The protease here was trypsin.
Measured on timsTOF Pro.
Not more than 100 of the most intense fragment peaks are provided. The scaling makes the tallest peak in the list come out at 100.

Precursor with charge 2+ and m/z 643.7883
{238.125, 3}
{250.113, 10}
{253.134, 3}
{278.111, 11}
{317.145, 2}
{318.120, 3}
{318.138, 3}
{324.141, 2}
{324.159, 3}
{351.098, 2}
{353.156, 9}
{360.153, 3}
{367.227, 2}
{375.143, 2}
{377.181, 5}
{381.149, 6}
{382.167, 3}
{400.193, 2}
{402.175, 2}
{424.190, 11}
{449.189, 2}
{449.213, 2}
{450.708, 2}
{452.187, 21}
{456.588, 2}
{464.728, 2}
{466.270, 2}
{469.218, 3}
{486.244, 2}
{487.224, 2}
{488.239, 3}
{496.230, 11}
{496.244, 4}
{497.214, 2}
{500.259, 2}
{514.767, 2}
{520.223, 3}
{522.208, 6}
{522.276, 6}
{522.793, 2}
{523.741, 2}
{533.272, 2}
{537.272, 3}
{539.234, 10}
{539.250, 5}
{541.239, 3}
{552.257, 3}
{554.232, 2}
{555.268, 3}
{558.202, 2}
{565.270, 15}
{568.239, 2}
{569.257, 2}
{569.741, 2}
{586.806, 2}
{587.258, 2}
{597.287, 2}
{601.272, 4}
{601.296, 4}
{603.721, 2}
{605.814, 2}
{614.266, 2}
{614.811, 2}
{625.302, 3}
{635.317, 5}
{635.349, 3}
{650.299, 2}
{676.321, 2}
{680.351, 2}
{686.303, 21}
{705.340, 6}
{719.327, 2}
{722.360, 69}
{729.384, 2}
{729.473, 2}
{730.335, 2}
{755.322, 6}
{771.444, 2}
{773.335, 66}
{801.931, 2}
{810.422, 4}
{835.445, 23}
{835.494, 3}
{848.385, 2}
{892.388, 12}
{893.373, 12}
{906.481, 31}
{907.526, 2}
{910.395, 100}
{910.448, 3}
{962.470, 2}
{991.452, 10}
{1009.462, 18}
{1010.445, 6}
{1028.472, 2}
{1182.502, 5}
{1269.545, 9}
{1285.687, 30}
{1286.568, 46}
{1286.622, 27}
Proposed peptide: NYVHSFFGC[Carbamidomethyl]R [confident, 99%]
Molecular formula: C58H79N17O15S | Explained intensity: 46% | Cleavages seen: 5 of 9 | Protein match: Sulfhydryl oxidase (qsox1, A0A8D0CYQ7) | Precursor neutral mass: 1285.562 Da
Fragment ions: 250.113 (a2); 278.111 (b2); 318.120 (y2-NH3); 360.153 (b3-NH3); 375.143 (y3-NH3); 377.181 (b3); 400.193 (int. YVH); 487.224 (int. YVHS); 496.230 (b4-H2O); 497.214 (b4-NH3); 522.208 (y4-NH3); 539.234 (y4); 601.272 (b5); 686.303 (y5); 730.335 (b6-H2O); 755.322 (y6-H2O); 773.335 (y6); 892.388 (y7-H2O); 893.373 (y7-NH3); 910.395 (y7); 991.452 (y8-H2O); 1009.462 (y8); 1286.568 (precursor)
Likely co-fragmented peptide: DAGHALPGYMVR/2 at m/z 643.82, with 381.149 (b4); 452.187 (b5); 565.270 (b6); 722.360 (y6); 835.445 (y7); 906.481 (y8)